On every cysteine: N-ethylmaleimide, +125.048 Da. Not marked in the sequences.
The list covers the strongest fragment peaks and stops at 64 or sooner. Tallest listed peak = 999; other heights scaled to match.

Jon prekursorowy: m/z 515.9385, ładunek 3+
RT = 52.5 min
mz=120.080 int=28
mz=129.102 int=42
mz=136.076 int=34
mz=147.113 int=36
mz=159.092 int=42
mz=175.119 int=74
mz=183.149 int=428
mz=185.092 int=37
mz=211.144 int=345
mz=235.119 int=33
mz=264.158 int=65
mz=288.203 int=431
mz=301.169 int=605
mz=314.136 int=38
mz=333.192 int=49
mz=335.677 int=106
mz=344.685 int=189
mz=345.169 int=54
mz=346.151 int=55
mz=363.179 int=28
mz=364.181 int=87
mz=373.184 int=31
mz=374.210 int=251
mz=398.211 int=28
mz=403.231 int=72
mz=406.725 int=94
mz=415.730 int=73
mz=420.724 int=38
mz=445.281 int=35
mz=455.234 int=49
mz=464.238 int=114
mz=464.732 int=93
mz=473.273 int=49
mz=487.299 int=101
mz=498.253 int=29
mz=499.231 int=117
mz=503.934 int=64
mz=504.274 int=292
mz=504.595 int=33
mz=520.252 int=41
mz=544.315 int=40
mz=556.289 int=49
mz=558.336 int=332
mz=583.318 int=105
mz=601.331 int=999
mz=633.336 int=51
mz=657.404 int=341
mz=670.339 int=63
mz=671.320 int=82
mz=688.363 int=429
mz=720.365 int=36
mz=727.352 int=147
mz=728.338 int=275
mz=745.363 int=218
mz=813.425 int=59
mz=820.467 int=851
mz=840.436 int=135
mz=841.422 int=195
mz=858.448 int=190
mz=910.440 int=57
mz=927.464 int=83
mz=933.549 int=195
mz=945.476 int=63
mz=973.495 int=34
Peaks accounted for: y1 175.119 | int. PL-CO 183.149 | int. SP 185.092 | int. PL 211.144 | int. PH 235.119 | y2 288.203 | y5^2 301.169 | int. PTD 314.136 | y6-H2O^2 335.677 | y6^2 344.685 | b3-H2O 345.169 | b3-NH3 346.151 | b3 363.179 | b7-H2O^2 364.181 | b7^2 373.184 | y3 403.231 | b8-H2O^2 420.724 | b9-H2O^2 464.238 | b9-NH3^2 464.732 | y4 504.274 | b5-NH3 556.289 | y5-H2O 583.318 | y5 601.331 | b6-NH3 671.320 | y6 688.363 | b7-H2O 727.352 | b7-NH3 728.338 | b7 745.363 | b8-H2O 840.436 | b8-NH3 841.422 | b8 858.448 | b9-H2O 927.464 | b9 945.476 | y9 973.495
Peptide matches:
1) QPHPLDGLSPTDLR (confidence 99%)
Mods: none | Calculated mass: 1544.7947 Da | Explained intensity: 65% | Backbone bonds with an ion: 9 of 13 | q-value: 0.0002 | Order taken from the database: Q1-H3, P4-L5, D6-G7

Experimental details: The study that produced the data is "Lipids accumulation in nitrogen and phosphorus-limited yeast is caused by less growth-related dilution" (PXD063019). The study covers Yarrowia lipolytica and Rhodotorula toruloides. Sample conditions: strain: IFO0880; material: cells; method: label-free data-dependent acquisition, Orbitrap Fusion Lumos. Enzyme used for proteolysis: trypsin. Method used for fragmentation: HCD.